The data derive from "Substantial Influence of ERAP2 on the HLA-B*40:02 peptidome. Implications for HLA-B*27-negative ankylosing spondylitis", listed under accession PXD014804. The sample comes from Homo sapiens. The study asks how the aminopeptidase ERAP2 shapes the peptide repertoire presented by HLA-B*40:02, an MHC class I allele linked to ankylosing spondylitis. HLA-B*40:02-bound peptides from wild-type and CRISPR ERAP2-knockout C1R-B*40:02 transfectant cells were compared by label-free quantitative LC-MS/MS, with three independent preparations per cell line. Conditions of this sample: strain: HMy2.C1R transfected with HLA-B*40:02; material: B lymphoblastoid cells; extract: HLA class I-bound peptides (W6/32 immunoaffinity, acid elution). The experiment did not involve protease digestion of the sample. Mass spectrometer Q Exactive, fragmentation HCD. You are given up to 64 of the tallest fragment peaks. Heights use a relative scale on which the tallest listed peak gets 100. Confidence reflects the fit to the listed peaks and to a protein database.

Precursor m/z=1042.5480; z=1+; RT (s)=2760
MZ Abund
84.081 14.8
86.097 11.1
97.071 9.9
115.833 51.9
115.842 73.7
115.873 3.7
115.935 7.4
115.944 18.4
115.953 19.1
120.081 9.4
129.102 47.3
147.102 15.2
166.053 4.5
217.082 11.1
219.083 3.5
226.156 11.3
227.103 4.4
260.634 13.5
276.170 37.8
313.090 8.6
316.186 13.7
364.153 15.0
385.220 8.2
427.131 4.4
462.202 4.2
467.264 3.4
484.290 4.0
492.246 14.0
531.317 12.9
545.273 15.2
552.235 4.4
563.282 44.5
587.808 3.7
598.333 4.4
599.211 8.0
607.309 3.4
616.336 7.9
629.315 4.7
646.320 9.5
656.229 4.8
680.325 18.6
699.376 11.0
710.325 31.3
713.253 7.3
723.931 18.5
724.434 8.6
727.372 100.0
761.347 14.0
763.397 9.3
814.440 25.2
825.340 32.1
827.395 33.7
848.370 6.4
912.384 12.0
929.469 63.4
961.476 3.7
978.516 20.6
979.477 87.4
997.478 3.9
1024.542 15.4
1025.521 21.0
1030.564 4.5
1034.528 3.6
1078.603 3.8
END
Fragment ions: [(316.186, "y3+ +PSI"), (814.440, "y7+"), (385.220, "b3+ +VER"), (484.290, "b4+ +V"), (598.333, "b5+ +N"), (727.372, "b6+ +E"), (467.264, "b4-NH3+"), (699.376, "a6+"), (1024.542, "prec-H2O+"), (1025.521, "prec-NH3+"), (86.097, "immonium L/I")]
Ranked matches: {"VERVNEPSI": 0.90}
Formula: C44H75N13O16
Calculated monoisotopic mass: 1041.5455 Da
Precursor error: -4.6 ppm
Matched intensity: 19%
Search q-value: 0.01
Measured neutral mass: 1041.541 Da
Looks chimeric with: SEFKAM[+15.9949]DSI, 1+, precursor 1043.47. Ions: b2+ 217.082, b3+ 364.153, b4+ 492.246, y5+ 552.235, b5+ 563.282, y6+ 680.325, b7+ 825.340, y7+ 827.395